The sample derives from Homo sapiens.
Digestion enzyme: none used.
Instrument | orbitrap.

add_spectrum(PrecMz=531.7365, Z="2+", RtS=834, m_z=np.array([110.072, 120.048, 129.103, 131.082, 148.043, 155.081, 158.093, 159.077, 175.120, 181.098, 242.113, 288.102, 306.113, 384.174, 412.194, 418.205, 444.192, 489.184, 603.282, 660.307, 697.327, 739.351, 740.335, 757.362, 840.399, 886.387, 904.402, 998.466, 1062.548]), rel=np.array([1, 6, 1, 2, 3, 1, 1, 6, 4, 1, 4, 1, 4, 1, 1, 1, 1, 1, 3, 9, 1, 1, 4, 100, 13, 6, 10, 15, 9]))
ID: SAM[+15.9949]PGGQNER (confident)
Modified residues: oxidation on M3 | Molecular formula: C40H67N15O17S | Theoretical neutral mass: 1061.4560 Da | Error: +2.3 ppm | Intensity explained: 81%
Explained peaks:
| m/z | ion |
|---|---|
| 131.082 | a2 |
| 155.081 | PG internal |
| 158.093 | y1-NH3 |
| 159.077 | b2 |
| 175.120 | y1 |
| 242.113 | b3-CH4SO |
| 288.102 | b3-H2O |
| 306.113 | b3 |
| 418.205 | y3 |
| 444.192 | y8-NH3 2+ |
| 603.282 | y5 |
| 660.307 | y6 |
| 739.351 | y7-H2O |
| 740.335 | y7-NH3 |
| 757.362 | y7 |
| 840.399 | y8-CH4SO |
| 886.387 | y8-H2O |
| 904.402 | y8 |